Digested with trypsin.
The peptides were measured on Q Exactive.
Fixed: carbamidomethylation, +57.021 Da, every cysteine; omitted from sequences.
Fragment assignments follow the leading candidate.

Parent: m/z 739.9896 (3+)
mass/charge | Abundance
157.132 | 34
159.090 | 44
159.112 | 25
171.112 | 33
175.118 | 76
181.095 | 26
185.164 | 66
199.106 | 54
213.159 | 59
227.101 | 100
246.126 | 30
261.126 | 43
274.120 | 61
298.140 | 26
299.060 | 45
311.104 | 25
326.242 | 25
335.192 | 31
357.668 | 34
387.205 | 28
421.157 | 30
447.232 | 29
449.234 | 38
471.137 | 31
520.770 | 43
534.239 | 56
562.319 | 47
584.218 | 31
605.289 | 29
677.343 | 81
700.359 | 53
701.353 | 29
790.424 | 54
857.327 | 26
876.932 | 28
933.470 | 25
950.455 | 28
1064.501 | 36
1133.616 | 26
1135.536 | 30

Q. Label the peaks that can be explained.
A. 335.192 = y3+ +STK, 449.234 = y4+ +N, 562.319 = y5+ +L, 677.343 = y6+ +D, 790.424 = y7+ +L, 950.455 = y8+ +C, 1064.501 = y9+ +N, 1135.536 = y10+ +A, 274.120 = b2+ +LC, 387.205 = b3+ +I, 534.239 = b4+ +M(ox), 857.327 = b6+ +YC, 246.126 = a2+, 298.140 = PEA internal, 421.157 = CIM(ox) internal, 471.137 = M(ox)YC internal, 584.218 = CIM(ox)Y internal

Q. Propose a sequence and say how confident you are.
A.
1) LCIM(ox)YCPEANCLDLNSTK - 0.99

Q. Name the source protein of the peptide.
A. Pyruvate:ferredoxin oxidoreductase epsilon subunit (porE, A0A0K2G8E5), residues 20 to 37.